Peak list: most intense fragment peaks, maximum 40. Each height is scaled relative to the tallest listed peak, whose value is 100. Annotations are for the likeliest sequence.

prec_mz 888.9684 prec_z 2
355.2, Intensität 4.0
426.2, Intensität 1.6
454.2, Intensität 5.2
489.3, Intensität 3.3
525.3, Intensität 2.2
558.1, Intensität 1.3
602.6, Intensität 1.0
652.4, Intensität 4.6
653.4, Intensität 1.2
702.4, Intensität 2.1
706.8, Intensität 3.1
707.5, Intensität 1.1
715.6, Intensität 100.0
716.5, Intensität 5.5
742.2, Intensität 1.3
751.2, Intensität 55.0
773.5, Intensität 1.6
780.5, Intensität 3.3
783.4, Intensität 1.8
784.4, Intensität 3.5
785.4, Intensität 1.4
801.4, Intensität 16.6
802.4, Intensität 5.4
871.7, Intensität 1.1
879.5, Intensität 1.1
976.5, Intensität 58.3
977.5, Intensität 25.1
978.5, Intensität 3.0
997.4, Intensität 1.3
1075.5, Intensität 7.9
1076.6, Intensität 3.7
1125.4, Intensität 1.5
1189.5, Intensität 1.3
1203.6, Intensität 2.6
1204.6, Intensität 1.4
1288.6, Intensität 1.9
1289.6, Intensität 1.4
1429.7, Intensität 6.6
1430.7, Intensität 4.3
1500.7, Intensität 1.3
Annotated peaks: {"y5": 489.3, "y6": 652.4, "y6 13C": 653.4, "b6": 702.4, "y13^2": 715.6, "y14^2": 751.2, "y7": 780.5, "b7-NH3": 784.4, "b7-NH3 13C": 785.4, "b7": 801.4, "b7 13C": 802.4, "y9": 976.5, "y9 13C": 977.5, "y10": 1075.5, "y10 13C": 1076.6, "y11": 1203.6, "y11 13C": 1204.6, "y13": 1429.7, "y13 13C": 1430.7}
Plausible peptides:
1. YIAPEQVPVQYGGLSR - 99%
Mods: none
Molecular formula: C81H125N21O24
Precursor mass error: +0.9 ppm
Intensity explained: 88%
Bond coverage: 8 of 15
Measured neutral mass: 1775.922 Da

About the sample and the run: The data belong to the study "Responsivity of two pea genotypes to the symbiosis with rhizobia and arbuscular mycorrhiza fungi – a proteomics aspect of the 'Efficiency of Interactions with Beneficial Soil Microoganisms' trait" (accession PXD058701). Sample origin: Lathyrus oleraceus. Experimental condition: strain: k-3358 (low responsive); material: root; treatment: non-inoculated control; time: 4 weeks growth; medium: non-sterile soil. Enzymatic digestion was performed using trypsin. Tandem mass spectra were obtained on LTQ Orbitrap by means of CID fragmentation. Fragment tolerance: 0.5 m/z.